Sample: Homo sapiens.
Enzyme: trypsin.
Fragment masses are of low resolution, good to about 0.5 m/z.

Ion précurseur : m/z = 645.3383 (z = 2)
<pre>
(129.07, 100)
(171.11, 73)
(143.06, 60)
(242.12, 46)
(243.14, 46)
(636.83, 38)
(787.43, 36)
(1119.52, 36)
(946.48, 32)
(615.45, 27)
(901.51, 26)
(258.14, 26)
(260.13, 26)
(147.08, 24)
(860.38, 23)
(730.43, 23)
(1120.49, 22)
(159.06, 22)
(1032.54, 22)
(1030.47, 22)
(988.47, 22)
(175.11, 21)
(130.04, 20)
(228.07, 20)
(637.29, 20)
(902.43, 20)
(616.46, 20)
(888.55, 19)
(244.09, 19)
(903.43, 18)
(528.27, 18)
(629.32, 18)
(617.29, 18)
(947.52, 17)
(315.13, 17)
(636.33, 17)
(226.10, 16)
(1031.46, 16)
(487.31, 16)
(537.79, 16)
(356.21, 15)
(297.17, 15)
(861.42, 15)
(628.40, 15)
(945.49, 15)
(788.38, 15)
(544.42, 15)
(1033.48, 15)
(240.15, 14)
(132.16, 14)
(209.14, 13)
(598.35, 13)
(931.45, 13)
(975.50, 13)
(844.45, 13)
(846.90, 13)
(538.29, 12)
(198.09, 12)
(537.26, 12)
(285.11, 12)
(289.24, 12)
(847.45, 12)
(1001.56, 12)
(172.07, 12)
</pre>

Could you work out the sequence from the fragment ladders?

Precursor m/z 645.3383, charge 2+, neutral mass 1288.662 Da.

Start at 19.018 (water plus a proton) and follow the y series from the C-terminus:
y1 132.16: +113.14 = L/I
y2 260.13: +127.97 = K/Q
y4 487.31: +227.18 = tentatively A + R, or K/Q + V, or L/I + N, order unknown
y5 615.45: +128.14 = K/Q
y6 730.43: +114.98 = D
y7 787.43: +57.00 = G
y8 888.55: +101.12 = T
y9 975.50: +86.95 = S
y10 1032.54: +57.04 = G
y11 1119.52: +86.98 = S
Gap between the last y ion and the whole peptide (MH+): 170.15 = tentatively A + V, or G + L/I, order unknown

b ions: N-terminus first, starting mass one proton (1.007):
b2 171.11: +170.10 = tentatively A + V, or G + L/I, order unknown
b3 258.14: +87.03 = S
b4 315.13: +56.99 = G
b 931.45: +616.32 = residues left unassigned
b 1030.47: +99.02 = V
Final b -> MH+ less water: 241.19 = tentatively K/Q + L/I, order unknown

b 931.45 plus y 487.31 differs from the neutral mass plus two protons by 128.08 = K/Q

These singly charged ions give only part of the sequence: [170.10]SGSTGD(K/Q)(K/Q)V(K/Q)L. L = Leu or Ile.

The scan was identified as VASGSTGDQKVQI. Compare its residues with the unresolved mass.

Gap 170.10 -> VA (170.106)
Calculated mass 1288.662 Da; observed 1288.662 Da.

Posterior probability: 0.99
Annotated peaks:
| m/z | ion |
|---|---|
| 171.11 | b2 |
| 143.06 | a2 |
| 242.12 | y2-H2O |
| 787.43 | y7 |
| 1119.52 | y11 |
| 615.45 | y5 |
| 258.14 | b3 |
| 260.13 | y2 |
| 730.43 | y6 |
| 1120.49 | y11+i |
| 1032.54 | y10 |
| 1030.47 | b11 |
| 888.55 | y8 |
| 315.13 | b4 |
| 636.33 | precursor-H2O^2 |
| 1031.46 | b11+i |
| 487.31 | y4 |
| 297.17 | b4-H2O |
| 788.38 | y7+i |
| 1033.48 | y10+i |
| 240.15 | b3-H2O |
| 132.16 | y1 |
| 598.35 | y5-NH3 |
| 931.45 | b10 |
| 975.50 | y9 |